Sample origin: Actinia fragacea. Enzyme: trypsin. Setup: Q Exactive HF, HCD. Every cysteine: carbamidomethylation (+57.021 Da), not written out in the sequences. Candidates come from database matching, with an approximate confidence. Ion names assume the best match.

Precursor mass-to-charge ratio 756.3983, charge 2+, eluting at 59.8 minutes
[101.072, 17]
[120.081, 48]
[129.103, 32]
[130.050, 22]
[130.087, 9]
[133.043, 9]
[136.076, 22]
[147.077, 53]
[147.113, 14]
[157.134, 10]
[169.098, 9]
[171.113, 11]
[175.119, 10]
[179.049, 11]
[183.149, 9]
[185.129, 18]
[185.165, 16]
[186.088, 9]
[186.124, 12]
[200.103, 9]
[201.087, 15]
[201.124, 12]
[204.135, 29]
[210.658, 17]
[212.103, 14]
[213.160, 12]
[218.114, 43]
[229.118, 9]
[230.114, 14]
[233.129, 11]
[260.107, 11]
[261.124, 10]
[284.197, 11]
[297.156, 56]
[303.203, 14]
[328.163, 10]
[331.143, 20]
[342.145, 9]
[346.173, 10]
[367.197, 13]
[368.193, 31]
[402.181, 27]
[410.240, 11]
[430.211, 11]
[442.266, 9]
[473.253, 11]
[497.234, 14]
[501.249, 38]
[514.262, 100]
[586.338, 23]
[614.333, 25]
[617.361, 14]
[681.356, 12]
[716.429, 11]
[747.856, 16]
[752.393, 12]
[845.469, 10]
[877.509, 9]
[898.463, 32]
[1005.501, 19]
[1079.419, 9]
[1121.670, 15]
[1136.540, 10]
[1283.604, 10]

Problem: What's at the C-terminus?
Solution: It is glutamine (Q).

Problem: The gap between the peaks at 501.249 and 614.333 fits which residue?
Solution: They sit 113.084 apart, and that matches leucine or isoleucine (L/I) (residue mass 113.084).

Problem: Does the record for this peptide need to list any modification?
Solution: Nope.

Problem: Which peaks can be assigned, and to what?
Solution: 147.077 (y(1)); 218.114 (y(2)); 346.173 (y(3)); 514.262 (y(5)); 898.463 (y(9)); 185.129 (b(2)); 284.197 (b(3)); 501.249 (b(5)); 614.333 (b(6)); 130.050 (y(1)-NH3); 200.103 (y(2)-H2O); 201.087 (y(2)-NH3); 328.163 (y(3)-H2O); 497.234 (y(5)-NH3); 157.134 (a(2)); 473.253 (a(5)); 586.338 (a(6)); 297.156 (PAQ internal); 331.143 (CGI internal); 368.193 (PAQA internal); 410.240 (LPAQ internal); 430.211 (IVCG internal); 101.072 (Imm-Q); 133.043 (Imm-C(cam))

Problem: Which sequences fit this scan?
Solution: AIVCGIPSSLPAQAQ, almost certain